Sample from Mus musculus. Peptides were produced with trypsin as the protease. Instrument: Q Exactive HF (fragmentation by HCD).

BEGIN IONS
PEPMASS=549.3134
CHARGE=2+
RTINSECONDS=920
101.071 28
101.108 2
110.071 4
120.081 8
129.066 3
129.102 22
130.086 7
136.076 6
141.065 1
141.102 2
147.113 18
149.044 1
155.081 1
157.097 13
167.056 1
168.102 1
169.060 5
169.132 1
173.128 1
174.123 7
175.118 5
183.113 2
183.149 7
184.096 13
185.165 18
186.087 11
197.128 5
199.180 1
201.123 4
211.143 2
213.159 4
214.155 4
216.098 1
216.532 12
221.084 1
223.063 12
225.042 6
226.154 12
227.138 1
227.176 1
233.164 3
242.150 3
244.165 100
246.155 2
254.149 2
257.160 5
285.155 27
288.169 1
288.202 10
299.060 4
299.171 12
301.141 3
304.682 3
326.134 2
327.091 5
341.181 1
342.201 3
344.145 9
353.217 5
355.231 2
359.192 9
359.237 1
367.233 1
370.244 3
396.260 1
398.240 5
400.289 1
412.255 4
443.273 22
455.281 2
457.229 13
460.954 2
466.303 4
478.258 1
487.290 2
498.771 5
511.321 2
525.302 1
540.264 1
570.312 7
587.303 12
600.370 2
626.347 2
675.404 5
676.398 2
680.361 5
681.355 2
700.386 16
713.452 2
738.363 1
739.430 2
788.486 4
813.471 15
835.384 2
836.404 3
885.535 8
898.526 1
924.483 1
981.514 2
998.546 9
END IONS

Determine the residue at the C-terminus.
K, lysine.

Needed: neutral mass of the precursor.
1096.612 Da; that is (m/z − 1.00728) times 2.

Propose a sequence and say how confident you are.
VGQLLK[Succinyl]DPK (99%)

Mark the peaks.
101.071 [immonium Q], 101.108 [immonium K], 129.102 [a(2)], 130.086 [y(1)-NH3], 147.113 [y(1)], 157.097 [b(2)], 186.087 [int GQ], 199.180 [int LL-CO], 214.155 [int QL-CO], 226.154 [y(2)-H2O], 227.138 [y(2)-NH3], 227.176 [int LL], 242.150 [int QL], 244.165 [y(2)], 257.160 [a(3)], 285.155 [b(3)], 299.171 [int GQL], 341.181 [y(3)-H2O], 342.201 [int LK[Succinyl]], 344.145 [int K[Succinyl]D], 355.231 [int QLL], 359.192 [y(3)], 370.244 [a(4)], 398.240 [b(4)], 412.255 [int GQLL], 457.229 [int LK[Succinyl]D], 511.321 [b(5)], 570.312 [int LLK[Succinyl]D], 587.303 [y(4)], 700.386 [y(5)], 739.430 [b(6)], 813.471 [y(6)], 998.546 [y(8)]